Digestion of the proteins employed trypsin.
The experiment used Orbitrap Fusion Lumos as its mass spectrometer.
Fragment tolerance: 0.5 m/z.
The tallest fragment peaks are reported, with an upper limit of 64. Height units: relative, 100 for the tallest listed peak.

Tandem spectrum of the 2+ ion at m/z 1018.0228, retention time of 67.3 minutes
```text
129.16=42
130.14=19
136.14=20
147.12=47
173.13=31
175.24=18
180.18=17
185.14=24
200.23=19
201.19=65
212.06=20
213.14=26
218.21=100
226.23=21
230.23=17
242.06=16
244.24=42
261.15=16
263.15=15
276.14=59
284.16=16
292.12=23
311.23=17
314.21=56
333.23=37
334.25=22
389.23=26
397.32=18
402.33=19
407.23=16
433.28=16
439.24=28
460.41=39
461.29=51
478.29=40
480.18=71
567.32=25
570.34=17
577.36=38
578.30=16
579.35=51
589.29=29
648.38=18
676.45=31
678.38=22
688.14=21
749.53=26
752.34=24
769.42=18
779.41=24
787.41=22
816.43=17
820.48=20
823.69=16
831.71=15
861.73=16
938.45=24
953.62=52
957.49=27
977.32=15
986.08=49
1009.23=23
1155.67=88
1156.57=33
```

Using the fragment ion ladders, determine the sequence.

Precursor neutral mass is 2034.031 Da (m/z 1018.0228, charge state 2+).

Take water plus a proton (19.018) as the start and read the y series from the C-terminus:
y1 147.12: +128.10 = K/Q
y2 218.21: +71.09 = A
y3 333.23: +115.02 = D
y4 480.18: +146.95 = F
y5 579.35: +99.17 = V
y6 678.38: +99.03 = V
y7 749.53: +71.15 = A
y8 820.48: +70.95 = A
y9 957.49: +137.01 = H
y11 1155.67: +198.18 = a gap, perhaps P + T, or V + V
MH+ minus the last y ion: 879.37 = an unread stretch

b series, read from the N-terminus, beginning at a proton (1.007):
b2 201.19: +200.18 = a gap, perhaps A + E, or L/I + S, or T + V
b3 314.21: +113.02 = L/I
b4 461.29: +147.08 = perhaps F, or M(+15.99)
b5 589.29: +128.00 = K/Q
b6 752.34: +163.05 = Y

Joining the ladders at b 752.34 and y 1155.67: 128.04 = K/Q

These steps get as far as [200.18]L[147.08](K/Q)Y(K/Q)[198.18]HAAVVFDA(K/Q), leaving the gaps open. Each L may be isoleucine.

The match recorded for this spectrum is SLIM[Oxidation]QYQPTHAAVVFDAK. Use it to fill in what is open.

200.18 Da is SL, whose residues add up to 200.116.
147.08 Da is M[Oxidation], whose residues add up to 147.035.
198.18 Da is PT, whose residues add up to 198.100.
The whole peptide comes to 2034.024 Da, against 2034.031 measured.

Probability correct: 99%
Identified fragments:
ion	m/z
y2	218.21
y11	1155.67
y4	480.18
b2	201.19
b3	314.21
y5	579.35
b4	461.29
y1	147.12
y1-H2O	129.16
y3	333.23
y11 13C	1156.57
a2	173.13
b5	589.29
y9	957.49
y7	749.53
b6	752.34
parent-H2O^2	1009.23
y6	678.38
y8	820.48
imm. Y	136.14
y2-H2O	200.23
y15^2	861.73
a4	433.28